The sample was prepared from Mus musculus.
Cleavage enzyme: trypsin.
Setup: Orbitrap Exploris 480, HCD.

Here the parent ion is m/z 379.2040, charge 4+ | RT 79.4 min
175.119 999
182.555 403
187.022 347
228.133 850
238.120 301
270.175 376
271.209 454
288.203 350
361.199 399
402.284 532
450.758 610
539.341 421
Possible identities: {"INPASMFDVHVKR": "good, 90%"}
PTMs: none; Formula: C67H108N20O18S; Error: -0.1 ppm; Source protein: Glycogen phosphorylase, brain form (Pygb, Q8CI94); Protein positions: 558-570; Species: Mus musculus; Stretches of unproven order: I1-N2, P3-M6, F7-V9, V11-K12
Explained peaks: 175.119 is y1, 228.133 is b2, 270.175 is y4^2, 402.284 is y3, 450.758 is y7^2, 539.341 is y4